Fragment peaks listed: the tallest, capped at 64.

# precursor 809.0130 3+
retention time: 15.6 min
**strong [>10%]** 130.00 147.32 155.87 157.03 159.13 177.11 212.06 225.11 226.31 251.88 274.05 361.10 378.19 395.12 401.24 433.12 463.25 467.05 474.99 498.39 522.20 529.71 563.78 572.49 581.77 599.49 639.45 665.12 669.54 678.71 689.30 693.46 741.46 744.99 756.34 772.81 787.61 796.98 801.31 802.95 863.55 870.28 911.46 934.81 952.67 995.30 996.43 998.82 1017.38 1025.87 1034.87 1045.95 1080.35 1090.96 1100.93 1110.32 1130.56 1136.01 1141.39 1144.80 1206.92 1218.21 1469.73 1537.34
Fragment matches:
ion	m/z
y1	147.32
y9	995.30
y14	1469.73
y19++	998.82
y21++	1100.93
y22++	1144.80
b2	225.11
b10++	522.20
b13++	665.12
b20+++	693.46
y1-NH3	130.00
b8-H2O	801.31
b11-H2O++	563.78
a4 or b8-H2O++	401.24
y9++ or b5-H2O	498.39
parent-H2O+++	802.95
y9 isotope	996.43
Sequence: HSGFSTSDHSTANTPQDYSGNSK - probable
PTMs: none
Formula: C99H145N31O41
Error: -1.8 ppm
Intensity explained: 35%
Bonds covered: 9 of 22
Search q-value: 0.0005
Source protein: Phosphatidylinositol-3-phosphate phosphatase MTMR7 (Mtmr7, Q9Z2C9)
Protein positions: 565-587
Taxon: Mus musculus
Residues the ladder does not order: G3-F4, S5-H9, T11-N13, P15-G20, N21-S22

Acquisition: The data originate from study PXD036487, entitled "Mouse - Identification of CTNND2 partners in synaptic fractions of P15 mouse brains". The sample was obtained from Mus musculus. Recorded for this sample: strain: Swiss; material: brain synaptic membrane fraction; time: postnatal day 15. Proteolytic enzyme: trypsin. Measured on Orbitrap Fusion (HCD). Expect fragment mass errors of up to 0.5 m/z.